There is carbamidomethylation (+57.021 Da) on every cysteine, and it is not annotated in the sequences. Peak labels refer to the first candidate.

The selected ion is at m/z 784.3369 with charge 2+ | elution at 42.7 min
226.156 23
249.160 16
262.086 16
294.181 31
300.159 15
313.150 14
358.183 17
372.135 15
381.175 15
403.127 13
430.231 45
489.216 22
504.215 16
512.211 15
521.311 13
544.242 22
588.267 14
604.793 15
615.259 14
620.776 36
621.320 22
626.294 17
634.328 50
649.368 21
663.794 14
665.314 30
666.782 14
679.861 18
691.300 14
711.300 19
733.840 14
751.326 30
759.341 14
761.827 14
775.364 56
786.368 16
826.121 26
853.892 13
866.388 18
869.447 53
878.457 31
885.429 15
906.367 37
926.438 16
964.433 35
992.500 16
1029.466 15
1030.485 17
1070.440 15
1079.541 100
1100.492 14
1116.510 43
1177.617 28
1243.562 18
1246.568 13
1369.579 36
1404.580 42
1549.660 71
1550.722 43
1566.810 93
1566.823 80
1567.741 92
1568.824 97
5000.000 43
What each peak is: 294.181 [y2]; 521.311 [y4]; 649.368 [y5]; 869.447 [y7]; 1029.466 [y8]; 1116.510 [y9]; 1404.580 [y11]
Suggested sequence: YCQSCGYQNLFK
Confidence in the match: 0.90
Modifications: only the fixed ones | Chemical formula: C68H98N18O21S2 | Calculated monoisotopic mass: 1566.6595 Da | Mass error: -0.2 ppm | Protein match: Selenoprotein T (XAT740_LOCUS18864, A0A814PUM6) | Observed mass: 1566.659 Da | Residues whose order the peaks leave open: C2-Q3, G6-Y7, N9-L10, F11-K12

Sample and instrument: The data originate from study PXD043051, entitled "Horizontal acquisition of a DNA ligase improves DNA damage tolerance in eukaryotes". The biological source of the sample is Adineta vaga. Sample details: material: whole animal soluble protein extract. Digestion was done with trypsin. What were the spectra measured on? timsTOF Pro.